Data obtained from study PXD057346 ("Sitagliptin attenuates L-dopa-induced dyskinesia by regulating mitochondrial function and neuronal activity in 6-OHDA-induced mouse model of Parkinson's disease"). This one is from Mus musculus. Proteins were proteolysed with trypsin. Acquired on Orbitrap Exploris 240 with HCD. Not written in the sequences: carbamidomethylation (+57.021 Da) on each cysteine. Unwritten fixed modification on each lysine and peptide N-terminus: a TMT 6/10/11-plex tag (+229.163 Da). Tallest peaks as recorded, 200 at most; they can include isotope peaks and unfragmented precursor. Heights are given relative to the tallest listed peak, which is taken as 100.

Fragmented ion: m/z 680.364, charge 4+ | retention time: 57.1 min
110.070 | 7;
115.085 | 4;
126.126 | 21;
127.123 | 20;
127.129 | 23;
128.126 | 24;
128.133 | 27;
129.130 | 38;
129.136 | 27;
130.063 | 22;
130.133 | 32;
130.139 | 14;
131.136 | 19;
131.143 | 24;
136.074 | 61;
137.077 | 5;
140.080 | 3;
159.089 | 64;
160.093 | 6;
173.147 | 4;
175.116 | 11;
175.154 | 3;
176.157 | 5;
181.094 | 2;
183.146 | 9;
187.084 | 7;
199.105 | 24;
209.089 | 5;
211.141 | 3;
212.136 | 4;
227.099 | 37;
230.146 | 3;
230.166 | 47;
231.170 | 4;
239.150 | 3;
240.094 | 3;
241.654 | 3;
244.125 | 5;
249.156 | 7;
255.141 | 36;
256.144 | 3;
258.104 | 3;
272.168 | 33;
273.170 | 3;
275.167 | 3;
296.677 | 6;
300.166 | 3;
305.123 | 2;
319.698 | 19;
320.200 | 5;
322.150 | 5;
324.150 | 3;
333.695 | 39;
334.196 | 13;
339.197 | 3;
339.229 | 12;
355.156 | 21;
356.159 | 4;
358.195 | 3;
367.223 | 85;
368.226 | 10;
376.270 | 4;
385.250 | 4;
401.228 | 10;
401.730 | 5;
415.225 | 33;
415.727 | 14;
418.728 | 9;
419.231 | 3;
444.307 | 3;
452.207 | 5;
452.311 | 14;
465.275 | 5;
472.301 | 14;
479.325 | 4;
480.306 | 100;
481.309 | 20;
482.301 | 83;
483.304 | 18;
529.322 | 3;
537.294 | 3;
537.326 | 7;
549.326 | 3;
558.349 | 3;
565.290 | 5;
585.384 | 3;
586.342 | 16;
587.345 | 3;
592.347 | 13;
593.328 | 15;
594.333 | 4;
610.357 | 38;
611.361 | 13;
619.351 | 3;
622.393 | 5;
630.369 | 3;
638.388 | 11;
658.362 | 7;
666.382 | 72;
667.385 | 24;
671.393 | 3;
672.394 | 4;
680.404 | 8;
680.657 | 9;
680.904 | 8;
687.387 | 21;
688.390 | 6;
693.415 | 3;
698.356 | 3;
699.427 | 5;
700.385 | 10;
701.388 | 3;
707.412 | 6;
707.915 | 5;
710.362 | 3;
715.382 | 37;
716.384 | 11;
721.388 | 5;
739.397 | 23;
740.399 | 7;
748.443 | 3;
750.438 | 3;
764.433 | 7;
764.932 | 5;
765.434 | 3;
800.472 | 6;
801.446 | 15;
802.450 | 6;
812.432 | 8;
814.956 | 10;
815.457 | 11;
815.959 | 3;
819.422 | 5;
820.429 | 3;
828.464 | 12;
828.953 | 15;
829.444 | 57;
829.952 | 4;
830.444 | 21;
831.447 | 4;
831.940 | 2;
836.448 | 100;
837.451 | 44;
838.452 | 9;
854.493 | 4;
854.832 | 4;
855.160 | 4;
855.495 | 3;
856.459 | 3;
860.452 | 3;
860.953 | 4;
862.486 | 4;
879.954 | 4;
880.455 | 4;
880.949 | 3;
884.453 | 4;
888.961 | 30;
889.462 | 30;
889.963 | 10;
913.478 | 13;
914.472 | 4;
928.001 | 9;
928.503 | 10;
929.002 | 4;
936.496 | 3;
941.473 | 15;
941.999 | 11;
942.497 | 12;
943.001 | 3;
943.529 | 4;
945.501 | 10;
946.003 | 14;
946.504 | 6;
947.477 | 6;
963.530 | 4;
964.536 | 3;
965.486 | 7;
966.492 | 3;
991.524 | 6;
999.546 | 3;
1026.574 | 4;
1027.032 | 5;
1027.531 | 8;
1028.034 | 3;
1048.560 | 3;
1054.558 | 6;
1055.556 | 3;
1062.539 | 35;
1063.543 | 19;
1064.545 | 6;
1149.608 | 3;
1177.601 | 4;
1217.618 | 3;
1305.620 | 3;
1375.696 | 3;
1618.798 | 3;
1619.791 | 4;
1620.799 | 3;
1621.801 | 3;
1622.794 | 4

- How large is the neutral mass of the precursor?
  2717.427 Da, which is the difference m/z − 1.00728 multiplied by 4.

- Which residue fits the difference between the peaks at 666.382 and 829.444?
  A difference of 163.062 is observed; it matches tyrosine (Y), residue mass 163.063.

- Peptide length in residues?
  Its length is 19 residues.

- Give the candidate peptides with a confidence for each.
  HIWYIGGKNEPEPEQPIPR
P(correct): 99%

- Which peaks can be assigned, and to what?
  [(175.116, "y1 +R"), (272.168, "y2 +P"), (385.250, "y3 +I"), (482.301, "y4 +P"), (241.654, "y4^2+"), (610.357, "y5 +Q"), (739.397, "y6 +E"), (836.448, "y7 +P"), (418.728, "y7^2+"), (965.486, "y8 +E"), (1062.539, "y9 +P"), (1305.620, "y11 +NE"), (860.452, "y13^2+ +GK"), (888.961, "y14^2+ +G"), (945.501, "y15^2+ +I"), (1027.032, "y16^2+ +Y"), (367.223, "b1 +H"), (480.306, "b2 +I"), (666.382, "b3 +W"), (333.695, "b3^2+"), (829.444, "b4 +Y"), (415.225, "b4^2+"), (999.546, "b6 +IG"), (707.412, "b8^2+ +GK"), (764.433, "b9^2+ +N"), (828.953, "b10^2+ +E"), (941.999, "b12^2+ +PE"), (255.141, "y2-NH3"), (465.275, "y4-NH3"), (593.328, "y5-NH3"), (721.388, "y6-H2O"), (819.422, "y7-NH3"), (947.477, "y8-H2O"), (879.954, "y14-H2O^2+"), (936.496, "y15-H2O^2+"), (339.229, "a1"), (452.311, "a2"), (638.388, "a3"), (801.446, "a4"), (183.146, "int PI-CO"), (199.105, "int EP-CO"), (209.089, "int EP-H2O"), (211.141, "int PI"), (227.099, "int EP"), (240.094, "int EQ-H2O"), (258.104, "int EQ"), (300.166, "int IW"), (324.150, "int PEP"), (339.197, "int QPI"), (355.156, "int PEQ"), (444.307, "int KN-CO"), (452.207, "int PEQP"), (472.301, "int KN"), (529.322, "int GKN"), (565.290, "int PEQPI"), (585.384, "int IGGK"), (586.342, "int GGKN"), (658.362, "int GKNE"), (110.070, "H immonium"), (136.074, "Y immonium"), (159.089, "W immonium"), (230.166, "whole tag"), (126.126, "tag reporter"), (127.123, "tag reporter"), (127.129, "tag reporter"), (128.126, "tag reporter"), (128.133, "tag reporter"), (129.130, "tag reporter"), (129.136, "tag reporter"), (130.133, "tag reporter"), (130.139, "tag reporter"), (131.136, "tag reporter"), (131.143, "tag reporter"), (137.077, "Y immonium M+1"), (160.093, "W immonium M+1"), (231.170, "whole tag M+1"), (256.144, "y2-NH3 M+1"), (273.170, "y2 M+1"), (334.196, "b3^2+ M+1"), (356.159, "int PEQ M+1"), (368.226, "b1 M+1"), (415.727, "b4^2+ M+1"), (419.231, "y7^2+ M+1"), (481.309, "b2 M+1"), (483.304, "y4 M+1"), (587.345, "int GGKN M+1"), (594.333, "y5-NH3 M+1"), (611.361, "y5 M+1"), (667.385, "b3 M+1"), (707.915, "b8^2+ M+1"), (740.399, "y6 M+1"), (764.932, "b9^2+ M+1"), (765.434, "b9^2+ M+2"), (802.450, "a4 M+1"), (820.429, "y7-NH3 M+1"), (830.444, "b4 M+1"), (831.447, "b4 M+2"), (837.451, "y7 M+1"), (838.452, "y7 M+2"), (860.953, "y13^2+ M+1"), (880.455, "y14-H2O^2+ M+1"), (880.949, "y14-H2O^2+ M+2"), (889.462, "y14^2+ M+1"), (889.963, "y14^2+ M+2"), (942.497, "b12^2+ M+1"), (943.001, "b12^2+ M+2"), (946.003, "y15^2+ M+1"), (946.504, "y15^2+ M+2"), (966.492, "y8 M+1"), (1027.531, "y16^2+ M+1"), (1028.034, "y16^2+ M+2"), (1063.543, "y9 M+1"), (1064.545, "y9 M+2")]

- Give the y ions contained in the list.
  y1, y2, y3, y4, y5, y6, y7, y8, y9, y11, y13, y14, y15 and y16.

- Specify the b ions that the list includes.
  b1, b2, b3, b4, b6, b8, b9, b10 and b12.